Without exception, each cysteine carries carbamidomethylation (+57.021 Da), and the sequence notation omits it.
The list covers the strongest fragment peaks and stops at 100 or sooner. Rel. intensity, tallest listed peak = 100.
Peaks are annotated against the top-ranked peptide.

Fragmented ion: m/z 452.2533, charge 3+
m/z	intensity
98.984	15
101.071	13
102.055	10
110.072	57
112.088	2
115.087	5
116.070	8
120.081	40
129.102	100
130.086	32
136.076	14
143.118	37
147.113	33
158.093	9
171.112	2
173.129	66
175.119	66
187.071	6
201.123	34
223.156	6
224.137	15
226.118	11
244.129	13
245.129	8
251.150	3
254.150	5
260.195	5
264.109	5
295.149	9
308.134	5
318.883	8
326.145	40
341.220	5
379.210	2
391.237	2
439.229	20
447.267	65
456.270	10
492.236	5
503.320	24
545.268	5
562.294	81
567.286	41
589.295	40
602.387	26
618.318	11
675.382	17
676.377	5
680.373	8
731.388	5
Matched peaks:
Q immonium: 101.071
H immonium: 110.072
R-NH3 immonium: 112.088
y1-NH3: 158.093
y1: 175.119
internal HI-CO: 223.156
y4 2+: 224.137
internal HI: 251.150
b3-H2O: 308.134
b3: 326.145
internal HIQ: 379.210
b4: 439.229
y4: 447.267
y5-NH3: 545.268
y5: 562.294
b5: 567.286
y6: 675.382
b6: 680.373
Proposed sequence: STHIQLLDGSKR
P(correct): 99%
Formula: C57H99N19O19 | Precursor error: +1.2 ppm

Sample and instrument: The sample was prepared from Arabidopsis thaliana. Sample conditions: strain: Col-0; material: roots; treatment: naphthyl acetic acid; dose: 5 µM; time: 3 days after treatment (17 days growth); medium: 0.3x Murashige and Skoog, 1% sucrose, liquid; extract: anti-GFP co-immunoprecipitation of crosslinked microsomes. The proteins underwent trypsin digestion. Instrument | Q Exactive.